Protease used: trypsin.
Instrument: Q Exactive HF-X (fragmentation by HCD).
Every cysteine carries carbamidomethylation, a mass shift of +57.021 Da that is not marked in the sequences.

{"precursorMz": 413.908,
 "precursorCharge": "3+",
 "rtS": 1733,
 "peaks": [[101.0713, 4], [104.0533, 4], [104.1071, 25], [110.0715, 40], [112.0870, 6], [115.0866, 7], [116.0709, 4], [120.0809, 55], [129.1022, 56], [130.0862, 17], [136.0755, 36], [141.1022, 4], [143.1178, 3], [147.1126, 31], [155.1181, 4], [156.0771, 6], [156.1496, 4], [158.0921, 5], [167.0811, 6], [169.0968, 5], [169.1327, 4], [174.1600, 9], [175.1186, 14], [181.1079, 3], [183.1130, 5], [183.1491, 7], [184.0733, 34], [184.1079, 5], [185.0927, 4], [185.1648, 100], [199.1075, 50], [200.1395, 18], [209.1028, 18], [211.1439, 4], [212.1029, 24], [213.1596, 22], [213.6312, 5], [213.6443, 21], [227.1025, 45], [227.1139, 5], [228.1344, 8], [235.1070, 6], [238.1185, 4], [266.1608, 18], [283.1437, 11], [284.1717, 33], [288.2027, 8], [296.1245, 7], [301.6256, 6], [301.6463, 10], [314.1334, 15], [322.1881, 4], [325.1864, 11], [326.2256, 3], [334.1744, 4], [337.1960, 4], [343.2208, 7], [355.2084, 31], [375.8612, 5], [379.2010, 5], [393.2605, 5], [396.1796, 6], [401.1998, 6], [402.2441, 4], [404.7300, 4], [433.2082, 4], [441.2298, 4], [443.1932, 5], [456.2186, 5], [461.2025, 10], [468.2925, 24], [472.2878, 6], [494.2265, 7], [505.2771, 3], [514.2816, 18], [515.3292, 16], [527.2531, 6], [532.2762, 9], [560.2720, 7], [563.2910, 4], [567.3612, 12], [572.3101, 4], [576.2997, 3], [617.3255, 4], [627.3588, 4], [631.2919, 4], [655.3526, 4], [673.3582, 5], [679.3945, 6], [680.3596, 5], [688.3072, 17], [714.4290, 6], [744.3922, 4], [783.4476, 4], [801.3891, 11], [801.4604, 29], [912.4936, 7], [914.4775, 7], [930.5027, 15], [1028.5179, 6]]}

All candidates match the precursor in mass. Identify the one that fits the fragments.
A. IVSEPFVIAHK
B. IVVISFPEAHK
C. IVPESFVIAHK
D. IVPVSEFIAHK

IVPESFVIAHK, candidate C.

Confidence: confident, 99%
Peak identities: 147.1126: y1, 284.1717: y2, 355.2084: y3, 468.2925: y4, 567.3612: y5, 714.4290: y6, 801.4604: y7, 930.5027: y8, 514.2816: y9 2+, 213.1596: b2, 673.3582: b6, 129.1022: y1-H2O, 130.0862: y1-NH3, 266.1608: y2-H2O, 337.1960: y3-H2O, 783.4476: y7-H2O, 912.4936: y8-H2O, 505.2771: y9-H2O 2+, 185.1648: a2, 296.1245: internal PES-H2O, 314.1334: internal PES, 322.1881: internal IAH, 334.1744: internal SFV, 461.2025: internal PESF, 560.2720: internal PESFV, 110.0715: imm(H), 120.0809: imm(F)